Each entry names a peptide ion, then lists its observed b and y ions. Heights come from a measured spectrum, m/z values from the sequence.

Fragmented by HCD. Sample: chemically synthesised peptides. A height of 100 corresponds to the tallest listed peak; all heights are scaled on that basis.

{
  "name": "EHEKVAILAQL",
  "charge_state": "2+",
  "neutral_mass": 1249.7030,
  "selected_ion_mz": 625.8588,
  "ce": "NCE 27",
  "MZ": [132.102, 260.160, 267.109, 331.198, 396.151, 404.222, 444.282, 460.764, 496.282, 524.246, 557.366, 560.311, 561.338, 623.315, 628.403, 694.352, 807.436, 855.566, 920.520, 984.609, 991.557, 1119.616],
  "I": [7, 77, 30, 35, 14, 8, 18, 21, 45, 6, 7, 91, 9, 14, 3, 25, 67, 6, 70, 19, 100, 8],
  "ion": ["y1", "y2", "b2", "y3", "b3", "b7++", "y4", "b8++", "b9++", "b4", "y5", "b10++", "y10++", "b5", "y6", "b6", "b7", "y8", "b8", "y9", "b9", "b10"]
}

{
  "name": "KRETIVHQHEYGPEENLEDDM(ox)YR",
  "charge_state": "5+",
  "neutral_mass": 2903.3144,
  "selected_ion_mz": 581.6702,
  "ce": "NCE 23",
  "MZ": [175.119, 338.182, 358.139, 422.661, 479.203, 485.218, 493.588, 525.939, 565.315, 568.953, 600.245, 611.967, 649.982, 687.676, 711.368, 715.272, 730.691, 739.879, 844.314, 852.926, 917.448, 957.398, 974.469],
  "I": [2, 4, 6, 2, 4, 4, 6, 4, 4, 35, 10, 47, 100, 12, 4, 49, 2, 10, 29, 6, 12, 2, 10],
  "ion": ["y1", "y2", "y5++", "y6++", "y7++", "y3", "b12+++", "b13+++", "b9++", "b14+++", "y4", "b15+++", "b16+++", "b17+++", "b11++", "y5", "b18+++", "b12++", "y6", "b14++", "b15++", "y7", "b16++"]
}

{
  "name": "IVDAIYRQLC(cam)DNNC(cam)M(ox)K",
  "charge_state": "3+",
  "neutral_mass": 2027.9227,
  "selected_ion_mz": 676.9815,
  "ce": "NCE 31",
  "MZ": [147.113, 213.160, 294.148, 328.187, 399.224, 454.179, 568.222, 677.787, 682.265, 759.318, 797.292, 815.860, 851.379, 868.398, 908.892, 957.322, 958.427, 959.531, 1070.406, 1354.566],
  "I": [17, 51, 20, 28, 10, 9, 6, 9, 14, 28, 6, 17, 35, 28, 100, 10, 23, 10, 3, 1],
  "ion": ["y1", "b2", "y2", "b3", "b4", "y3", "y4", "y10++", "y5", "y11++", "y6", "y12++", "y13++", "b14++", "y14++", "y7", "y15++", "b8", "y8", "y10"]
}

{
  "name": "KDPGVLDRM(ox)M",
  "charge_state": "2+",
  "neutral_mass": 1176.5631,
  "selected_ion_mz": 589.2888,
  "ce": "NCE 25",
  "MZ": [244.129, 341.182, 398.203, 453.195, 467.728, 497.272, 514.763, 525.241, 610.356, 681.306, 725.383, 780.374, 837.396, 934.448, 1049.475],
  "I": [59, 3, 2, 9, 96, 8, 3, 12, 2, 18, 4, 4, 9, 100, 19],
  "ion": ["b2", "b3", "b4", "y3", "y8++", "b5", "b9++", "y9++", "b6", "y5", "b7", "y6", "y7", "y8", "y9"]
}

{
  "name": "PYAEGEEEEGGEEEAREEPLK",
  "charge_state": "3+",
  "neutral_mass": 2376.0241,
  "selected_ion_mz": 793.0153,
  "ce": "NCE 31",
  "MZ": [147.113, 261.123, 332.160, 357.250, 461.203, 672.326, 736.847, 776.310, 801.368, 842.473, 865.889, 930.411, 958.921, 971.516, 1023.443, 1058.961, 1100.558, 1140.493, 1286.622, 1343.644, 1472.686, 1601.729],
  "I": [28, 72, 39, 47, 22, 25, 17, 8, 25, 8, 11, 11, 75, 11, 44, 100, 8, 47, 14, 22, 11, 14],
  "ion": ["y1", "b2", "b3", "y3", "b4", "y12++", "y13++", "b7", "y14++", "y7", "y15++", "y16++", "y17++", "y8", "y18++", "y19++", "y9", "y20++", "y11", "y12", "y13", "y14"]
}

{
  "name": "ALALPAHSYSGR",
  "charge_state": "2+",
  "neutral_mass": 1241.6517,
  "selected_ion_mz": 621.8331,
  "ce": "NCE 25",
  "MZ": [175.119, 185.128, 256.166, 319.172, 353.667, 369.250, 389.186, 437.712, 482.236, 494.254, 529.773, 569.268, 586.315, 674.398, 706.327, 777.364, 874.417, 987.501, 1058.538],
  "I": [4, 13, 66, 1, 3, 15, 1, 53, 2, 16, 17, 5, 4, 2, 5, 5, 100, 4, 7],
  "ion": ["y1", "b2", "b3", "y3", "y6++", "b4", "y7++", "y8++", "y4", "y9++", "y10++", "y5", "y11++", "b7", "y6", "y7", "y8", "y9", "y10"]
}

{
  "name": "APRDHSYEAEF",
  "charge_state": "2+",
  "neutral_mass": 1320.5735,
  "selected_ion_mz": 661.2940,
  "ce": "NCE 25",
  "MZ": [166.086, 295.129, 332.662, 366.166, 414.193, 440.225, 478.715, 495.209, 514.233, 577.284, 578.755, 625.775, 658.272, 664.316, 827.379, 956.422, 1027.459, 1156.502],
  "I": [4, 4, 1, 2, 5, 2, 33, 1, 51, 7, 100, 2, 1, 6, 9, 13, 15, 4],
  "ion": ["y1", "y2", "b6++", "y3", "b7++", "b4", "b8++", "y4", "b9++", "b5", "b10++", "y10++", "y5", "b6", "b7", "b8", "b9", "b10"]
}

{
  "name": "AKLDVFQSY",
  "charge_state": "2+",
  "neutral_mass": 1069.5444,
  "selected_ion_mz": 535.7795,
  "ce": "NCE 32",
  "MZ": [182.081, 200.139, 269.113, 313.223, 337.697, 397.172, 401.727, 428.250, 445.243, 527.319, 544.240, 674.387, 802.446, 889.478, 999.515],
  "I": [100, 20, 78, 7, 2, 6, 2, 19, 1, 42, 3, 28, 22, 10, 1],
  "ion": ["y1", "b2", "y2", "b3", "b6++", "y3", "b7++", "b4", "b8++", "b5", "y4", "b6", "b7", "b8", "y8"]
}

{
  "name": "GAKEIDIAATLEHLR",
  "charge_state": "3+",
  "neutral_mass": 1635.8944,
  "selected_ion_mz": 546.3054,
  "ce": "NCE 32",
  "MZ": [129.066, 175.119, 213.135, 257.161, 277.656, 288.203, 307.661, 334.198, 384.722, 386.203, 399.721, 420.240, 425.262, 435.240, 455.759, 485.764, 499.287, 512.301, 554.305, 569.814, 614.314, 626.356, 667.389, 690.878, 727.398, 768.436, 798.436, 839.473, 869.473, 910.510, 970.520, 1023.595, 1138.621],
  "I": [9, 42, 7, 10, 7, 20, 7, 16, 30, 23, 10, 26, 62, 4, 13, 3, 16, 7, 100, 28, 78, 17, 72, 6, 46, 90, 28, 83, 13, 41, 7, 4, 12],
  "ion": ["b2", "y1", "y3++", "b3", "y4++", "y2", "b6++", "y5++", "y6++", "b4", "b8++", "y7++", "y3", "b9++", "y8++", "b10++", "b5", "y9++", "y4", "y10++", "b6", "y11++", "y5", "y12++", "b7", "y6", "b8", "y7", "b9", "y8", "b10", "y9", "y10"]
}